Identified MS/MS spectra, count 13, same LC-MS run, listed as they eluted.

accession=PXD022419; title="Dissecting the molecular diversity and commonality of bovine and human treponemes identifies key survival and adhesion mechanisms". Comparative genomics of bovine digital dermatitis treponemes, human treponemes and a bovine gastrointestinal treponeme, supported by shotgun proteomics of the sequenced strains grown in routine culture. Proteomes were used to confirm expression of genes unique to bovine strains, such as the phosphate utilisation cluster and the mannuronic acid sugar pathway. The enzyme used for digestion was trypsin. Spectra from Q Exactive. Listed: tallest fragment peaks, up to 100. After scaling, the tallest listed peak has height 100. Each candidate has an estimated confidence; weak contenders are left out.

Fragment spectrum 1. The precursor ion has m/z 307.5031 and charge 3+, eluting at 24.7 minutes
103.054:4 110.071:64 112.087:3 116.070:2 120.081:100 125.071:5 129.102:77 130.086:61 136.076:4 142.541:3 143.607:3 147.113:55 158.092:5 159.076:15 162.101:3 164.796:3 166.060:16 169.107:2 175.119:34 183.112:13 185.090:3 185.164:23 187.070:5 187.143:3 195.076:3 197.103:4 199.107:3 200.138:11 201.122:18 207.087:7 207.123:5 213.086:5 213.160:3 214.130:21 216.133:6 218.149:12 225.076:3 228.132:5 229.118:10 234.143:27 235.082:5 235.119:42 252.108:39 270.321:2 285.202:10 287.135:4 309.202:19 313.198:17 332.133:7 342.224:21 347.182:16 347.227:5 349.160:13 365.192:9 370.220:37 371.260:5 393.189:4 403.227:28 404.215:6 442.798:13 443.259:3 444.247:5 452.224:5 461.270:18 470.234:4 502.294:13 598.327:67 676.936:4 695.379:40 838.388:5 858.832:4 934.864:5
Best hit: RGVGFDAAK
Est. probability: 99%
PTMs: none
Marked peaks: 112.09: immonium R-NH3, 120.08: immonium F, 129.10: y1-H2O, 130.09: y1-NH3, 147.11: y1, 197.10: b2-NH3, 200.14: y2-H2O, 201.12: y2-NH3, 214.13: b2, 218.15: y2, 285.20: a3, 313.20: b3, 342.22: a4, 370.22: b4, 404.22: y4

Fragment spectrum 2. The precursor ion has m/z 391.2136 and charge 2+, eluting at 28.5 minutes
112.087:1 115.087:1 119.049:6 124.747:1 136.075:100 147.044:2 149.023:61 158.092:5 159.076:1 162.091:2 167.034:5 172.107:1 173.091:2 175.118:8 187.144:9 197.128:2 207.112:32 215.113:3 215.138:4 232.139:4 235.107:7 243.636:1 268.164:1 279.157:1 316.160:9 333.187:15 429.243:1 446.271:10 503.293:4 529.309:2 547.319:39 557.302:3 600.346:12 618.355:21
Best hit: YATLTGR
Est. probability: 99%
PTMs: none
Marked peaks: 112.09: immonium R-NH3, 136.08: immonium Y, 158.09: y1-NH3, 159.08: int. TG, 173.09: int. AT, 175.12: y1, 187.14: int. TL-CO, 197.13: int. TL-H2O, 207.11: a2, 215.11: y2-NH3, 215.14: int. TL, 232.14: y2, 235.11: b2, 316.16: y3-NH3, 333.19: y3, 429.24: y4-NH3, 446.27: y4, 529.31: y5-H2O, 547.32: y5, 600.35: y6-H2O, 618.36: y6

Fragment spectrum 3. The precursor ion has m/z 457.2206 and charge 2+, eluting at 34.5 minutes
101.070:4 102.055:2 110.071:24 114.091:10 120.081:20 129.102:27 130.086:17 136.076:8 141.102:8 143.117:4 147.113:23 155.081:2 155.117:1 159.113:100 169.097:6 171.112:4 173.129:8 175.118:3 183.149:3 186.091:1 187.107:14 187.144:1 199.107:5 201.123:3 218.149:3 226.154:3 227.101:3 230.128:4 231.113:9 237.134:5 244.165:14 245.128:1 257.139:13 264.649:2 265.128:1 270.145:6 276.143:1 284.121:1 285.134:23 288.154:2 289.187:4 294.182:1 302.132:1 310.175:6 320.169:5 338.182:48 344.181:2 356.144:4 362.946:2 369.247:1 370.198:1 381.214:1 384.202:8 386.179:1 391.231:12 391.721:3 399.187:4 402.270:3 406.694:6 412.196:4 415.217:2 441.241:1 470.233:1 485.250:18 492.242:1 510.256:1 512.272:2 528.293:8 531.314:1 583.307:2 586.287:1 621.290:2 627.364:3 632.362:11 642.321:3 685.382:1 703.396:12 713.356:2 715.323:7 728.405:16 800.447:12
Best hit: TPEEFYK
Est. probability: 98%
PTMs: none
Marked peaks: 102.06: immonium E, 120.08: immonium F, 129.10: y1-H2O, 130.09: y1-NH3, 136.08: immonium Y, 147.11: y1, 171.11: a2, 199.11: b2, 285.13: y4-NH3++, 310.18: y2, 406.69: y6++, 586.29: y4, 715.32: y5

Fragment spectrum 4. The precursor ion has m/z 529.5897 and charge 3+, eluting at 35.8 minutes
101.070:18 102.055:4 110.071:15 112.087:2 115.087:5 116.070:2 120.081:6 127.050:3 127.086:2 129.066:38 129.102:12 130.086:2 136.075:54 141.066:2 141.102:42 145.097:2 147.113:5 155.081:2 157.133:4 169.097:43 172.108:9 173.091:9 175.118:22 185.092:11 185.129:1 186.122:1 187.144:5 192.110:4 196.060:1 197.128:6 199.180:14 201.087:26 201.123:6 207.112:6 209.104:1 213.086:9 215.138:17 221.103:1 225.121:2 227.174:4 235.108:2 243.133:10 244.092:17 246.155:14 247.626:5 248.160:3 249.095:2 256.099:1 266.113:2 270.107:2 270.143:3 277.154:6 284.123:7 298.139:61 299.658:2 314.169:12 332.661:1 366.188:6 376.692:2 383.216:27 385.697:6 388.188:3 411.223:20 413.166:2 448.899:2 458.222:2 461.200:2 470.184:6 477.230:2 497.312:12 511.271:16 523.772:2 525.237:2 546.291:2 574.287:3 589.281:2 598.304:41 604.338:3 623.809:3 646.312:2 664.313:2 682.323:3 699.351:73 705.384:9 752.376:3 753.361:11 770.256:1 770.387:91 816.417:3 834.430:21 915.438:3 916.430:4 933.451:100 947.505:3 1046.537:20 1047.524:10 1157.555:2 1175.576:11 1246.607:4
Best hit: AGDPAELYATSQHAR
Est. probability: 99%
PTMs: none
Marked peaks: 101.07: a2, 102.06: immonium E, 110.07: immonium H, 112.09: immonium R-NH3, 129.07: b2, 136.08: immonium Y, 141.10: int. PA-CO, 145.10: int. AT-CO, 155.08: int. AT-H2O, 169.10: int. PA, 173.09: int. AT, 175.12: y1, 185.09: int. DP-CO, 192.11: y3++, 201.09: int. AE, 207.11: int. YA-CO, 209.10: int. HA, 213.09: int. DP, 215.14: int. EL-CO, 225.12: int. EL-H2O, 235.11: int. YA, 243.13: int. EL, 244.09: b3, 246.16: y2, 247.63: y4-NH3++, 270.11: int. GDP, 277.15: int. LY, 284.12: int. DPA, 298.14: int. PAE, 299.66: y5++, 314.17: int. AEL, 366.19: y3-NH3, 376.69: y7-H2O++, 383.22: y3, 385.70: y7++, 411.22: int. PAEL, 413.17: int. DPAE, 458.22: y8-H2O++, 477.23: int. AELY, 511.27: y4, 523.77: y9++, 574.29: int. PAELY, 598.30: y5, 623.81: y11++, 682.32: y6-NH3, 699.35: y6, 752.38: y7-H2O, 753.36: y7-NH3, 770.39: y7, 915.44: y8-H2O, 916.43: y8-NH3, 933.45: y8, 1046.54: y9, 1157.56: y10-H2O, 1175.58: y10, 1246.61: y11

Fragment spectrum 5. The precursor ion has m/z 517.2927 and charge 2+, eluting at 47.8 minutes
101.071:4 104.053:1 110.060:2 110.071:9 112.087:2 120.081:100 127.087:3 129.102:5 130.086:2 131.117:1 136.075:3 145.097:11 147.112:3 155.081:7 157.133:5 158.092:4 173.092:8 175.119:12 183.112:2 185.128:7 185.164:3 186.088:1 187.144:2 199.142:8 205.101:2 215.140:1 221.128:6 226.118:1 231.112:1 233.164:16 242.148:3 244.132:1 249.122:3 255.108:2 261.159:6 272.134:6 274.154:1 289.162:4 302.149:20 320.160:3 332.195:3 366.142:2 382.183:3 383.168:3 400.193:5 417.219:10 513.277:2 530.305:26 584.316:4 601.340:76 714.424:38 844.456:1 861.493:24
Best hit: ATFLALQNR
Est. probability: 99%
PTMs: none
Marked peaks: 101.07: immonium Q, 112.09: immonium R-NH3, 120.08: immonium F, 145.10: a2, 155.08: b2-H2O, 157.13: int. LA-CO, 158.09: y1-NH3, 173.09: b2, 175.12: y1, 185.13: int. LA, 221.13: int. TF-CO, 231.11: int. TF-H2O, 233.16: int. FL-CO, 242.15: int. LQ, 249.12: int. TF, 261.16: int. FL, 272.13: y2-NH3, 289.16: y2, 302.15: b3-H2O, 320.16: b3, 332.20: int. FLA, 400.19: y3-NH3, 417.22: y3, 513.28: y4-NH3, 530.31: y4, 584.32: y5-NH3, 601.34: y5, 714.42: y6, 861.49: y7

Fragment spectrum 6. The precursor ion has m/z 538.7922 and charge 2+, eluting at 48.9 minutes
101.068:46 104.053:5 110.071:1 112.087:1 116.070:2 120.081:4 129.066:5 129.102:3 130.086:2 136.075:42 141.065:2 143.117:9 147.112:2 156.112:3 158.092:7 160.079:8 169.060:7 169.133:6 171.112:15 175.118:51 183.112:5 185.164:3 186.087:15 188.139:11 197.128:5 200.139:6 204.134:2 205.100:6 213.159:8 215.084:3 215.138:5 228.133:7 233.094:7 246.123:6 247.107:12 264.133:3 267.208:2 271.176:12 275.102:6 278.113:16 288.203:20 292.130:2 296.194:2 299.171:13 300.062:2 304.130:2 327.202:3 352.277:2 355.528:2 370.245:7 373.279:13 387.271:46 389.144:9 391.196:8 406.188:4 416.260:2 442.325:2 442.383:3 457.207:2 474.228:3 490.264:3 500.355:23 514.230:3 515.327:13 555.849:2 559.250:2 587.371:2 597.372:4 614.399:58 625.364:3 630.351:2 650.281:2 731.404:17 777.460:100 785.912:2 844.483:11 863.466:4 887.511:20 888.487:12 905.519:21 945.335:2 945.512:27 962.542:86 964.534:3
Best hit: MTITDVQIR
Est. probability: 99%
PTMs: none
Marked peaks: 104.05: immonium M, 112.09: immonium R-NH3, 158.09: y1-NH3, 175.12: y1, 205.10: a2, 215.08: b2-H2O, 233.09: b2, 271.18: y2-NH3, 288.20: y2, 416.26: y3, 515.33: y4, 630.35: y5, 731.40: y6, 844.48: y7

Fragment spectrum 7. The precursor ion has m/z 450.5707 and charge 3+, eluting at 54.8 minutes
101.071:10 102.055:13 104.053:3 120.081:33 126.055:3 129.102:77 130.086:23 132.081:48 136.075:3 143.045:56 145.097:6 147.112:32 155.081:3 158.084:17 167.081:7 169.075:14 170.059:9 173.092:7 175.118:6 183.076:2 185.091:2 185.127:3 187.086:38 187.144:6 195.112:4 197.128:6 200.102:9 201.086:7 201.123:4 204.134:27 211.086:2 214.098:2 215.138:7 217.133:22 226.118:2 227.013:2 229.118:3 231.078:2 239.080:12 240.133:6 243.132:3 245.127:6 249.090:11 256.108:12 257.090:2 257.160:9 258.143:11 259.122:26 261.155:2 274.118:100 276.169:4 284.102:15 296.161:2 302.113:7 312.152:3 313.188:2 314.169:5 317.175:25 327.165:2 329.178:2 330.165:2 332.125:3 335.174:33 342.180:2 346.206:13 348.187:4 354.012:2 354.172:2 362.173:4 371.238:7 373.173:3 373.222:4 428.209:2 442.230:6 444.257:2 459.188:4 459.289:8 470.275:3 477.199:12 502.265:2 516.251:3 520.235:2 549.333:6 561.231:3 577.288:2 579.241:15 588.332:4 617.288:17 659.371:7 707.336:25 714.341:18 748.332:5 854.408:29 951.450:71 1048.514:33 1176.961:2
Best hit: M(+15.99)TLDLTAELAQK
Est. probability: 90%
PTMs: oxidation on M1
Marked peaks: 101.07: immonium Q, 102.06: immonium E, 104.05: immonium M, 129.10: y1-H2O, 130.09: y1-NH3, 147.11: y1, 185.09: b2-CH4SO, 231.08: b2-H2O, 249.09: b2, 257.16: y2-H2O, 258.14: y2-NH3, 329.18: y3-NH3, 346.21: y3, 362.17: b3, 459.19: b4-H2O, 459.29: y4, 477.20: b4, 588.33: y5, 659.37: y6
Likely co-fragmented peptide: DWPPFKEDMGK [z=3] - 204.13: y2, 302.11: b2, 335.17: y3, 579.24: y5, 707.34: y6, 854.41: y7, 1048.51: y9

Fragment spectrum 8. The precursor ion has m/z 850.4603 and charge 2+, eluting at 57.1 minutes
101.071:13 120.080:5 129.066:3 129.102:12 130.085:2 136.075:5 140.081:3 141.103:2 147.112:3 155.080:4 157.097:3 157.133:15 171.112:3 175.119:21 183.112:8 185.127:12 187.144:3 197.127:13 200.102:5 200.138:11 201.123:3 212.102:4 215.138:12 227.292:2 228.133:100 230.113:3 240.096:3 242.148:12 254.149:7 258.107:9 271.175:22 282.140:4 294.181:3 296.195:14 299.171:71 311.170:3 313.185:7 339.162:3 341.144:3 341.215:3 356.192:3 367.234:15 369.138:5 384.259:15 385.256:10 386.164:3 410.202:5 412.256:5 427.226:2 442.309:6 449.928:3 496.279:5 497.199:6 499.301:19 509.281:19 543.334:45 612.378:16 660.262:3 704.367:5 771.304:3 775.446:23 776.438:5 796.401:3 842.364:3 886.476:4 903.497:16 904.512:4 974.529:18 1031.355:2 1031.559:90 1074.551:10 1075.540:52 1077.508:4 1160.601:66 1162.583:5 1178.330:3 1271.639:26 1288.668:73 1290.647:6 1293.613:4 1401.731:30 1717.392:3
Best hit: AGVAIQEGAQYINLPR
Est. probability: 99%
PTMs: none
Marked peaks: 101.07: a2, 129.07: b2, 129.10: int. GV-CO, 136.08: immonium Y, 157.10: int. GV, 157.13: int. AI-CO, 171.11: int. VA, 175.12: y1, 185.13: int. AI, 200.10: int. AQ, 200.14: a3, 228.13: b3, 230.11: int. QE-CO, 240.10: int. QE-H2O, 242.15: int. IQ, 258.11: int. QE, 271.18: a4, 299.17: b4, 313.19: int. AIQ, 341.22: int. INL, 384.26: a5, 385.26: y3, 386.16: int. QEGA, 412.26: b5, 499.30: y4, 612.38: y5, 775.45: y6, 886.48: y7-NH3, 903.50: y7, 974.53: y8, 1031.56: y9, 1160.60: y10, 1271.64: y11-NH3, 1288.67: y11, 1401.73: y12

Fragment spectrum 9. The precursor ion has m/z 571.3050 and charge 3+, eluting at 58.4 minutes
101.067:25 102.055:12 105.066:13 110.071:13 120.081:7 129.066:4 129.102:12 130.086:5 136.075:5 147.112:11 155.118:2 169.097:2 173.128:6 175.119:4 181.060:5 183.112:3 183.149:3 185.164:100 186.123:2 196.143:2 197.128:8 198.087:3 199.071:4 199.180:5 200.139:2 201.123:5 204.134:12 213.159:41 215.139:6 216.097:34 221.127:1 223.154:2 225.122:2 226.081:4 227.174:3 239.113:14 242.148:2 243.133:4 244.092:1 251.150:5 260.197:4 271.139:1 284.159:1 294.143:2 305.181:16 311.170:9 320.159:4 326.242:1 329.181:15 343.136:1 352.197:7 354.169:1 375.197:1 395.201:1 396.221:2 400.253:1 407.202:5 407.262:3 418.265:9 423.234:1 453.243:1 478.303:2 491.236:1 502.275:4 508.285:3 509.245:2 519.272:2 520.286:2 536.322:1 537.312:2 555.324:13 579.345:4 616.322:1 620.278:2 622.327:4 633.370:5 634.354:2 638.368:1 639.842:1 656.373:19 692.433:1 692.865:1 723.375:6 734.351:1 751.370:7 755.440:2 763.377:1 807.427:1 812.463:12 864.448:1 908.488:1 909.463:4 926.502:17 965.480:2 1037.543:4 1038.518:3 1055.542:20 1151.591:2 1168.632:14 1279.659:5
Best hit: HTPALNEEQITAFLK
Est. probability: 90%
PTMs: none
Marked peaks: 102.06: immonium E, 110.07: immonium H, 120.08: immonium F, 129.10: y1-H2O, 130.09: y1-NH3, 147.11: y1, 204.13: y3++, 239.11: b2, 260.20: y2, 407.20: b4, 407.26: y3, 478.30: y4, 502.28: b5-H2O, 520.29: b5, 579.35: y5, 616.32: b6-H2O, 692.43: y6, 763.38: b7
Likely co-fragmented peptide: VILSQLENGVTHLTGK [z=3] - 213.16: b2, 305.18: y3, 326.24: b3, 418.27: y4, 555.32: y5, 656.37: y6, 755.44: y7, 812.46: y8, 926.50: y9, 1055.54: y10, 1168.63: y11

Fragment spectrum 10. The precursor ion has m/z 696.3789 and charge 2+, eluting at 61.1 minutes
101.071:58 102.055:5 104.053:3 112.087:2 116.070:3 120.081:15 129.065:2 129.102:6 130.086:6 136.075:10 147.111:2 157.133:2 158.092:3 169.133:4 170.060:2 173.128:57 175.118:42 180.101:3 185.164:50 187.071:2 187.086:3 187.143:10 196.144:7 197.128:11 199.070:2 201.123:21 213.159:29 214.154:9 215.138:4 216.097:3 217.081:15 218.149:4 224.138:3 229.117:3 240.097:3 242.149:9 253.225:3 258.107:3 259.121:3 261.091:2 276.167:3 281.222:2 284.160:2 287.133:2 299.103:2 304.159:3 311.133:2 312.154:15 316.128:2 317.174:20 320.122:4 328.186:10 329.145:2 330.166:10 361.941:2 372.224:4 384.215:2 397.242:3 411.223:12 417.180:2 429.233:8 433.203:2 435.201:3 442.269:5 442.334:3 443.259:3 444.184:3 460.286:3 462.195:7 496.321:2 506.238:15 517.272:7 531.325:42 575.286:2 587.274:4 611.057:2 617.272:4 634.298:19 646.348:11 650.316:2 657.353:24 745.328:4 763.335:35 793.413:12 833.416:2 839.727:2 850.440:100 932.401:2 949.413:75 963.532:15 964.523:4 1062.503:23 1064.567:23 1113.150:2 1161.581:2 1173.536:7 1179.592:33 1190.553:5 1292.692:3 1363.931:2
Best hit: VLDTIGFDAAITR
Est. probability: 99%
PTMs: none
Marked peaks: 112.09: immonium R-NH3, 120.08: immonium F, 158.09: y1-NH3, 175.12: y1, 185.16: a2, 187.07: int. DA, 187.14: int. TI-CO, 197.13: int. TI-H2O, 199.07: int. DT-H2O, 213.16: b2, 215.14: int. TI, 217.08: int. DT, 229.12: int. LD, 258.11: int. DAA, 276.17: y2, 312.15: int. LDT-H2O, 320.12: int. GFD, 328.19: b3, 330.17: int. LDT, 372.22: y3-NH3, 411.22: b4-H2O, 429.23: b4, 433.20: int. IGFD, 442.27: y4-H2O, 443.26: y4-NH3, 460.29: y4, 531.33: y5, 646.35: y6, 793.41: y7, 833.42: y8-NH3, 850.44: y8, 963.53: y9, 1064.57: y10, 1161.58: y11-H2O, 1179.59: y11, 1292.69: y12
Likely co-fragmented peptide: SLQLWEQAMER [z=2] - 201.12: b2, 304.16: y2, 435.20: y3, 506.24: y4, 634.30: y5, 763.34: y6, 949.41: y7, 1062.50: y8, 1190.55: y9

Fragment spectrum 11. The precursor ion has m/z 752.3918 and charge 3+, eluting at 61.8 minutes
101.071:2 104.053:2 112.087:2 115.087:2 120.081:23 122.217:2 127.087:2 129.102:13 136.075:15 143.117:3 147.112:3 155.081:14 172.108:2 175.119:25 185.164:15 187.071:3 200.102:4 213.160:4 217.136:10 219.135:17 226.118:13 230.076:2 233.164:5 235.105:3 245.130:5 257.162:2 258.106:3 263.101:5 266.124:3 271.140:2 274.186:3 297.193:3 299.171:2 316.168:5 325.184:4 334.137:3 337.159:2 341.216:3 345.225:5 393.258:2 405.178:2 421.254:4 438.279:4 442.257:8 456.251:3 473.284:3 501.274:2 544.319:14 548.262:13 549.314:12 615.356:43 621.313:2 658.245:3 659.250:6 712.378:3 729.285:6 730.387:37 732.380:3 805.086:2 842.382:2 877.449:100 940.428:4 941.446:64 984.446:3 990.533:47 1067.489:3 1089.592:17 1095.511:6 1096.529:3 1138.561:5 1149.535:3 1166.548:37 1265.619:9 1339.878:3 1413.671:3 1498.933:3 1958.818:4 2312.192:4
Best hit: VIAHQYGGDPGAVIFDAAQAVR
Est. probability: 99%
PTMs: none
Marked peaks: 101.07: immonium Q, 112.09: immonium R-NH3, 120.08: immonium F, 127.09: int. PG-CO, 136.08: immonium Y, 155.08: int. PG, 172.11: int. AQ-CO, 175.12: y1, 185.16: a2, 187.07: int. DA, 200.10: int. AQ, 213.16: b2, 226.12: int. PGA, 230.08: int. GGD, 235.11: int. FD-CO, 257.16: y2-NH3, 258.11: int. DAA, 263.10: int. FD, 266.12: int. HQ, 271.14: int. AAQ, 274.19: y2, 299.17: int. QAV, 325.18: int. PGAV, 334.14: int. FDA, 337.16: int. AHQ, 341.22: int. GAVI, 345.23: y3, 393.26: a4, 405.18: int. FDAA, 421.25: b4, 456.25: y4-NH3, 473.28: y4, 544.32: y5, 548.26: b11++, 549.31: b5, 615.36: y6, 712.38: b6, 730.39: y7, 877.45: y8, 941.45: b9, 990.53: y9, 1089.59: y10, 1095.51: b11, 1138.56: a12, 1149.54: b12-NH3, 1166.55: b12, 1265.62: b13

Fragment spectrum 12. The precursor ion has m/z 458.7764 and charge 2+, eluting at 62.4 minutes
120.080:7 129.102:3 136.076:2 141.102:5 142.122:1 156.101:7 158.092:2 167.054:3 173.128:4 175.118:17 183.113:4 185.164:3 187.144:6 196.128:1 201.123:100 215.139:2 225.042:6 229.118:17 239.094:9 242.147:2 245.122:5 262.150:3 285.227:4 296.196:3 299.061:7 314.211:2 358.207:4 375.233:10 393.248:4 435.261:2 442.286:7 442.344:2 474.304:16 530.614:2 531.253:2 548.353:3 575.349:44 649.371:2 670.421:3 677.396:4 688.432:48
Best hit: DILTVLSR
Est. probability: 99%
PTMs: none
Marked peaks: 158.09: y1-NH3, 175.12: y1, 187.14: int. LT-CO, 201.12: a2, 215.14: int. LT, 229.12: b2, 245.12: y2-NH3, 262.15: y2, 314.21: a3, 358.21: y3-NH3, 375.23: y3, 474.30: y4, 575.35: y5, 670.42: y6-H2O, 688.43: y6

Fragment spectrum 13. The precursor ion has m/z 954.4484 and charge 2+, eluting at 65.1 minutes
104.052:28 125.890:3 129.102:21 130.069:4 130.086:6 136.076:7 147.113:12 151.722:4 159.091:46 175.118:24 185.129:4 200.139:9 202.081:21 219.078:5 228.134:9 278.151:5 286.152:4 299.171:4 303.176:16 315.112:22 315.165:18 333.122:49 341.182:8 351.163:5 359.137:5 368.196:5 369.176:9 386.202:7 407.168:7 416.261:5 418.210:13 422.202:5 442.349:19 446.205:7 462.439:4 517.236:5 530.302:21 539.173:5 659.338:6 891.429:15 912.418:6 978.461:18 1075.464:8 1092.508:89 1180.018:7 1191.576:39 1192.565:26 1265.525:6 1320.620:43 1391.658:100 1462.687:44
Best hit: MSNLAAEVNSTMENIGAR
Est. probability: 99%
PTMs: none
Marked peaks: 104.05: immonium M, 175.12: y1, 185.13: int. LA, 200.14: int. NL-CO, 202.08: int. SN, 219.08: b2, 228.13: int. NL, 286.15: y3-NH3, 299.17: int. NLA, 303.18: y3, 315.11: b3-H2O, 315.17: int. SNL, 333.12: b3, 386.20: int. SNLA, 416.26: y4, 418.21: a4, 446.21: b4, 517.24: b5, 530.30: y5, 659.34: y6, 891.43: y8, 912.42: b9-H2O, 978.46: y9, 1075.46: y10-NH3, 1092.51: y10, 1191.58: y11, 1320.62: y12, 1391.66: y13, 1462.69: y14